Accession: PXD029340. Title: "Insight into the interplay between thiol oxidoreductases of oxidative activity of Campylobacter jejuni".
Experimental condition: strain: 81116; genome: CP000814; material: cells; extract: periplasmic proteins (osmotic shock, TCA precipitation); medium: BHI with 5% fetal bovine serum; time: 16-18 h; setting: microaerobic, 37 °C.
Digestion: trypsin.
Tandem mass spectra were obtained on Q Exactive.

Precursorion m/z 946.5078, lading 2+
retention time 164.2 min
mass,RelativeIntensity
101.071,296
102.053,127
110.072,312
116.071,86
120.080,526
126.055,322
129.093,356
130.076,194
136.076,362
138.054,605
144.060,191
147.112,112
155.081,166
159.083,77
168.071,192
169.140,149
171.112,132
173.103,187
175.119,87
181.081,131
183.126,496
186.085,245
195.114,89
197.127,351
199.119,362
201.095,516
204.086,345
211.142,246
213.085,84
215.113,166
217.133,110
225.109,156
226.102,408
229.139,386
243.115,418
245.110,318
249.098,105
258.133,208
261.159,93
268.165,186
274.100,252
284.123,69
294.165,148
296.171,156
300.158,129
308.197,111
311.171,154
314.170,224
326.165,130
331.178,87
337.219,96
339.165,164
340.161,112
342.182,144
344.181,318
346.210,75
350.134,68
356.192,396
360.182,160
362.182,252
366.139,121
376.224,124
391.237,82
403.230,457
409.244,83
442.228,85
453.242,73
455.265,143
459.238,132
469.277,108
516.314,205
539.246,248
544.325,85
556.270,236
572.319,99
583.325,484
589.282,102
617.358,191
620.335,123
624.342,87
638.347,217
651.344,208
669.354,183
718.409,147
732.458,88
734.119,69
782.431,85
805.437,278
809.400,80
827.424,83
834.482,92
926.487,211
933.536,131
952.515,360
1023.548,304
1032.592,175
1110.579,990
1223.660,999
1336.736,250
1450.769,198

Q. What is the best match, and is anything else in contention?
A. EAIQNIISAFSTTLGAQK 0.99

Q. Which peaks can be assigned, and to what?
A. 101.071: imm Q, 120.080: imm F, 147.112: y1, 314.170: b3, 346.210: y3, 356.192: int IQN, 403.230: y4, 442.228: b4, 469.277: int IQNI, 516.314: y5, 539.246: b5-NH3, 556.270: b5, 617.358: y6, 651.344: b6-H2O, 669.354: b6, 718.409: y7, 782.431: b7, 805.437: y8, 952.515: y9, 1023.548: y10, 1110.579: y11, 1223.660: y12, 1336.736: y13, 1450.769: y14